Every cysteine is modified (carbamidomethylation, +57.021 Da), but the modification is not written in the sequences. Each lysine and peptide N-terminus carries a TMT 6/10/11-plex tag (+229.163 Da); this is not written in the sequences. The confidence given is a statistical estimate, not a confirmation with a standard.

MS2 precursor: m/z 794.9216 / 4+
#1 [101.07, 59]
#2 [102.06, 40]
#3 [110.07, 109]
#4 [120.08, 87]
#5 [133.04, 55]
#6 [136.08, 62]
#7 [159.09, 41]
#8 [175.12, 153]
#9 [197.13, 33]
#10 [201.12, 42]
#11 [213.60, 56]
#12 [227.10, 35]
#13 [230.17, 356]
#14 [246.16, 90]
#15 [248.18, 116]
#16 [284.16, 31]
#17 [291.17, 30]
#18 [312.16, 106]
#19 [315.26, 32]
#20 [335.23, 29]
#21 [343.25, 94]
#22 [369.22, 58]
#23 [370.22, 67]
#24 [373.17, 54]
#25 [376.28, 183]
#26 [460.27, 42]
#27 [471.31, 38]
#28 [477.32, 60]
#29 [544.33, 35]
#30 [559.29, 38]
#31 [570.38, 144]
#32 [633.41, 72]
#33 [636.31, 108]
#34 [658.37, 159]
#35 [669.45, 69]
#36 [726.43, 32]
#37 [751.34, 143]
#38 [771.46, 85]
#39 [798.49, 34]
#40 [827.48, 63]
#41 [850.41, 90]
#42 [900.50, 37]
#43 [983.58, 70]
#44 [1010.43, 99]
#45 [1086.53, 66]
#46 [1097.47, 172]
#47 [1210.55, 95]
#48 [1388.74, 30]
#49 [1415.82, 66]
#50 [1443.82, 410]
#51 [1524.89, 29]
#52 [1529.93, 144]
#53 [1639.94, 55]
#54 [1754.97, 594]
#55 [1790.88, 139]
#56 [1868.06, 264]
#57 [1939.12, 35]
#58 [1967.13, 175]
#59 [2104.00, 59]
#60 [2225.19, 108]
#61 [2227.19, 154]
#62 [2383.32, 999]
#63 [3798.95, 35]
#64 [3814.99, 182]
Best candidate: ISNGGLEEGKPVDLVLSCVDNFEAR
Confidence in the match: 0.99
Chemical formula: C132[13C]8H228N34[15N]2O45S | Error: -0.5 ppm | Intensity explained: 51% | Bond coverage: 17 of 24 | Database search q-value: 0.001
Peak identities: 1754.97 [b13], 1443.82 [b10], 230.17 [intact tag], 1868.06 [b14], 1967.13 [b15], 1097.47 [y9], 658.37 [b5], 175.12 [y1], 751.34 [y6], 636.31 [y5], 312.16 [int(PVD)], 1010.43 [y8], 1210.55 [y10], 343.25 [b1], 850.41 [y7], 246.16 [y2], 120.08 [imm F], 771.46 [b6], 1415.82 [a10], 133.04 [imm C(cam)], 1639.94 [b12], 201.12 [int(LS)], 102.06 [imm E], 900.50 [b7], 544.33 [b3], 1939.12 [a15], 197.13 [int(PV)], 315.26 [a1]

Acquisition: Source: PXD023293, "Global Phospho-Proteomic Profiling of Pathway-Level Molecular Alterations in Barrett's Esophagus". Source organism: Homo sapiens. Biopsies lysed in 8 M urea, homogenized, reduced/alkylated, trypsin digested, TMT-11plex labelled and pooled; offline reverse-phase fractionation (discovery cohort); TiO2 phosphopeptide enrichment; Easy nLC 1200 nanoflow LC on Q Exactive HF-X, HCD; MaxQuant search. Sample conditions: material: esophageal biopsy; multiplexed: Barrett's esophagus, paired adjacent normal and non-Barrett's control biopsies. Digestion of the proteins employed trypsin. Spectra from Q Exactive HF-X. Fragment m/z values are singly charged equivalents where a charge could be assigned, and as recorded otherwise.